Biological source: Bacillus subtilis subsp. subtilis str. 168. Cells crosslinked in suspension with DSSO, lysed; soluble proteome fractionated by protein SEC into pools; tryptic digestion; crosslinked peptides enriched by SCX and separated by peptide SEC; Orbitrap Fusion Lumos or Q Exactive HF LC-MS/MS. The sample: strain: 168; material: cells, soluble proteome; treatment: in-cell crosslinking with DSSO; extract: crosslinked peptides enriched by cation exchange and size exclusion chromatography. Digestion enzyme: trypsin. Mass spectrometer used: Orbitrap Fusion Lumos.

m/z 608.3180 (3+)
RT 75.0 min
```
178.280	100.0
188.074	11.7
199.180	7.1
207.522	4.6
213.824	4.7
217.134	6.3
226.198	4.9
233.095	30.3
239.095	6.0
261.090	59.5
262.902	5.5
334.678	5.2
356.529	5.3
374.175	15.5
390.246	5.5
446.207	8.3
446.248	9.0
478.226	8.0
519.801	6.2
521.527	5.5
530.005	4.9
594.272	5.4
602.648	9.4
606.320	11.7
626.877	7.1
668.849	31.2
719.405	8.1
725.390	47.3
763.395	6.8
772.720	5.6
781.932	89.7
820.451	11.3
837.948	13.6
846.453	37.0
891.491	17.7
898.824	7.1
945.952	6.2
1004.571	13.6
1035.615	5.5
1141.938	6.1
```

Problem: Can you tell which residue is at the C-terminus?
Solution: Residue: lysine (K).

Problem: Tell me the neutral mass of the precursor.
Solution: It comes to 1821.932 Da, via (m/z − 1.00728) × 3.

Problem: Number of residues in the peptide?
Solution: Residue count: 16.

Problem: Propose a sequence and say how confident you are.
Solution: MEILNSMLATLSESRK [0.99]

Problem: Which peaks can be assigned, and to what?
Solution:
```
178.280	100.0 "?"
188.074	11.7 "?"
199.180	7.1 "?"
207.522	4.6 "?"
213.824	4.7 "?"
217.134	6.3 "?"
226.198	4.9 "?"
233.095	30.3 "a2"
239.095	6.0 "?"
261.090	59.5 "b2"
262.902	5.5 "?"
334.678	5.2 "?"
356.529	5.3 "?"
374.175	15.5 "b3"
390.246	5.5 "y3"
446.207	8.3 "int LNSM"
446.248	9.0 "y8(2+)"
478.226	8.0 "?"
519.801	6.2 "?"
521.527	5.5 "?"
530.005	4.9 "?"
594.272	5.4 "?"
602.648	9.4 "precursor-17(3+)"
606.320	11.7 "y5"
626.877	7.1 "?"
668.849	31.2 "y12(2+)"
719.405	8.1 "y6"
725.390	47.3 "y13(2+)"
763.395	6.8 "?"
772.720	5.6 "?"
781.932	89.7 "y14(2+)"
820.451	11.3 "y7"
837.948	13.6 "y15-17(2+)"
846.453	37.0 "y15(2+)"
891.491	17.7 "y8"
898.824	7.1 "?"
945.952	6.2 "?"
1004.571	13.6 "y9"
1035.615	5.5 "?"
1141.938	6.1 "?"
```

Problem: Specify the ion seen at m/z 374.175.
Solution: The signal at m/z 374.175 is annotated b3: the first 3 residues (MEI), charge 1+.

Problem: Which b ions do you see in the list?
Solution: b2 and b3.

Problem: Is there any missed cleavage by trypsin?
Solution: Yes, 1; the enzyme did not cut after R15.